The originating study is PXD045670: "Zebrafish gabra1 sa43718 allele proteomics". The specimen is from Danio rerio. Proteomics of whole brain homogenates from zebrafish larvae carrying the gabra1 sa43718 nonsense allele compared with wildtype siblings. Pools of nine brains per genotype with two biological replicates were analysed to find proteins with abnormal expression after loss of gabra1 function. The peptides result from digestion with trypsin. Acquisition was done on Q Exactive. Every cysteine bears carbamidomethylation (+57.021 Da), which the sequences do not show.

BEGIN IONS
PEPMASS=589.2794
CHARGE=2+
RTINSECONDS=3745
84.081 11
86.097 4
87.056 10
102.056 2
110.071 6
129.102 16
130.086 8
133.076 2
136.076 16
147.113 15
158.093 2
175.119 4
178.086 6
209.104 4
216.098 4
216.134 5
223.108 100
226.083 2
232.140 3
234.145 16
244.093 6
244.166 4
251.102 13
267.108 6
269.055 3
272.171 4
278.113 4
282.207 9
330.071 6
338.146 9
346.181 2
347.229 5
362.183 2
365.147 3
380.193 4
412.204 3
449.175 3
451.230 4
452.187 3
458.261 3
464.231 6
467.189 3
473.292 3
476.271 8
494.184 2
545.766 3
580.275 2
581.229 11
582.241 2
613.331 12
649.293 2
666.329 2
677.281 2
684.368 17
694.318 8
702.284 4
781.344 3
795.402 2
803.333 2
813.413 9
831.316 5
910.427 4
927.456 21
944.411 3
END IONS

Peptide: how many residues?
10 residues long.

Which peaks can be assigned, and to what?
y1+ +K (147.11), y2+ +S (234.15), y3+ +I (347.23), y4+ +E (476.27), y5+ +H (613.33), y6+ +A (684.37), y7+ +E (813.41), y8+ +N (927.46), y8++ (464.23), y9++ +Y (545.77), b2+ +SY (251.10), b3+ +N (365.15), b4+ +E (494.18), b6+ +AH (702.28), b8+ +EI (944.41), y1-H2O+ (129.10), y1-NH3+ (130.09), y2-H2O+ (216.13), y4-H2O+ (458.26), y7-H2O+ (795.40), y8-NH3+ (910.43), a2+ (223.11), p-H2O++ (580.28), AH internal (209.10), NE-CO internal (216.10), NE-H2O internal (226.08), NE internal (244.09), HE internal (267.11), YN internal (278.11), EAH internal (338.15), HEI-H2O internal (362.18), HEI internal (380.19), AHEI internal (451.23), NEAH internal (452.19), EAHE internal (467.19), Imm-K-NH3 (84.08), Imm-L/I (86.10), Imm-N (87.06), Imm-E (102.06), Imm-H (110.07), Imm-Y (136.08)

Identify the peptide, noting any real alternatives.
SYNEAHEISK
Posterior probability: 0.99